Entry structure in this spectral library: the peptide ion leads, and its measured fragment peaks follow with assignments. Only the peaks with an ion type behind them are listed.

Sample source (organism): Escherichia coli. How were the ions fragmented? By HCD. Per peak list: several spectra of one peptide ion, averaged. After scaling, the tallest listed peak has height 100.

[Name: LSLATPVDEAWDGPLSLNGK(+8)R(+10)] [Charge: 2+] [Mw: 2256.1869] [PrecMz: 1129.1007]
ProductMz rel_int Annotation
959.576 100 y9
201.123 76 b2
173.128 60 a2
185.128 46 y1
296.197 40 b3-H2O
159.092 35 immonium W
312.155 32 internal-PVD
355.198 23 internal-GPLS
1074.604 22 y10
314.207 20 b3
268.166 18 internal-GPL
183.113 17 b2-H2O
1260.684 16 y11
272.160 15 internal-SLA
441.199 14 internal-PVDE
902.555 13 y8
941.558 12 y9-H2O
692.417 12 y6
316.114 12 internal-DEA
1771.906 11 y16
383.192 10 internal-DGPL
1460.768 10 y13
254.150 9 internal-SLA-H2O
373.209 9 internal-SLAT
Posterior probability: 99%

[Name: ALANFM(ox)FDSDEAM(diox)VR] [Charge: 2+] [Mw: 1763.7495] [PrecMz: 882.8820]
ProductMz rel_int Annotation
1101.449 100 y9
954.382 63 y8
1248.488 53 y10
839.356 52 y7
185.129 50 b2
157.134 40 a2
1184.486 29 y10-CH4SO
637.299 28 y5
175.119 27 y1
1395.548 22 y11
256.166 20 b3
120.081 19 immonium F
1331.566 17 y11-CH4SO
186.088 17 internal-AN
508.254 17 y4
333.156 15 internal-ANF
850.889 15 precursor-CH4SO++
370.208 14 b4
517.276 13 b5
752.322 13 y6
851.380 12 precursor-CH4SO++ M+1
500.252 10 b5-NH3
698.274 10 y11++
647.284 9 b6-NH3
274.187 8 y2
437.219 8 y3
234.123 8 internal-NF-CO
262.118 7 internal-NF
409.153 7 internal-NFM(ox)
1445.589 6 y12-CH4SO
1083.438 6 y9-H2O
299.172 6 internal-LAN
480.189 6 internal-ANFM(ox)
158.092 6 y1-NH3
Posterior probability: 99%

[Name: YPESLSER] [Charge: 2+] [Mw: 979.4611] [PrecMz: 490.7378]
ProductMz rel_int Annotation
70.065 100 immonium P
136.076 52 immonium Y
86.097 36 immonium L/I
175.119 32 y1
591.309 25 y5
409.206 19 y7++
720.351 18 y6
199.107 17 internal-PE-CO
227.102 12 internal-PE
158.092 7 y1-NH3
233.128 7 a2
391.193 6 y3
817.404 6 y7
102.055 4 immonium E
504.277 4 y4
702.341 4 y6-H2O
112.087 4 immonium R-NH3
400.200 4 y7-H2O++
261.123 4 b2
314.134 4 internal-PES
374.167 4 y3-NH3
84.045 3 immonium E-H2O
304.160 2 y2
296.123 2 internal-PES-H2O
Posterior probability: 99%